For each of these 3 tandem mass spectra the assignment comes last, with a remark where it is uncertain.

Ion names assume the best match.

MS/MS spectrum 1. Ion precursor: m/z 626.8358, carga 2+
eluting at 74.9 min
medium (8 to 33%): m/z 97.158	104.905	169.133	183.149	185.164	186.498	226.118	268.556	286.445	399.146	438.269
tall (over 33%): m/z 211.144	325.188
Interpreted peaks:
211.144	b(2) +LP
325.188	b(3) +N
438.269	b(4) +L
183.149	a(2)
Leading candidate: LPNLLGHETMK [low, 55%]
Neutral mass: 1251.657 Da

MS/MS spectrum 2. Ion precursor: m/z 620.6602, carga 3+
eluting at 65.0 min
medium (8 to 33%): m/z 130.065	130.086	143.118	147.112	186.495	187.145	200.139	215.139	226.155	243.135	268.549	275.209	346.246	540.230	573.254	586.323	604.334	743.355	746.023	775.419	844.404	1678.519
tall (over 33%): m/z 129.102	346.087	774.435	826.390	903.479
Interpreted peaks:
147.112	y(1) +K
275.209	y(2) +K
346.246	y(3) +A
604.334	y(5) +EE
774.435	y(7) +GL
903.479	y(8) +E
573.254	b(5)
743.355	b(7) +LG
844.404	b(8) +T
129.102	y(1)-H2O
130.086	y(1)-NH3
586.323	y(5)-H2O
826.390	b(8)-H2O
187.145	int TI-CO
200.139	int AK
215.139	int TI
243.135	int IE
346.087	int DDD
Leading candidate: KVDDDLGTIEGLEEAKK [very high, 99%]
PTMs: none
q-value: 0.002
Neutral mass: 1858.959 Da
Order not shown by the fragments: K1-D5, L6-G7, G11-L12

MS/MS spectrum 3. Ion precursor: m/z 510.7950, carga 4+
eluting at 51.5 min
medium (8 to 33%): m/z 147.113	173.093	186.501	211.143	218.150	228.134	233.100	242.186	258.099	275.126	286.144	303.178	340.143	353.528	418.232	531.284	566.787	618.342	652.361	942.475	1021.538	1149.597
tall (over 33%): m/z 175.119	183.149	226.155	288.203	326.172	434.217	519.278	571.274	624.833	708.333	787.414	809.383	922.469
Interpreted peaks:
175.119	y(1) +R
303.178	y(2) +Q
434.217	y(3) +M
571.274	y(4) +H
286.144	y(4) 2+
708.333	y(5) +H
809.383	y(6) +T
922.469	y(7) +I
1021.538	y(8) +V
1149.597	y(9) +Q
624.833	y(10) 2+ +V
787.414	y(13) 2+ +PID
242.186	b(2) +LK
566.787	y(9)-NH3 2+
183.149	int PI-CO
211.143	int PI
226.155	int KP
228.134	int VQ
275.126	int HH
326.172	int PID
Leading candidate: LKPKPIDVQVITHHMQR [low, 50%] / IKPKPVEVQVITHHMQR [very low, 35%]
The fragments do not clearly separate these candidates.
Neutral mass: 2039.151 Da

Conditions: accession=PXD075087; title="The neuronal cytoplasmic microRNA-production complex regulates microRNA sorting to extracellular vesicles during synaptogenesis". Material from Rattus norvegicus was analysed. Recorded for this sample: material: primary embryonic neurons; time: 7 days in vitro; treatment: TRBP antibody immunoprecipitation. Enzymatic digestion was performed using trypsin. Tandem mass spectra were obtained on Q Exactive Plus.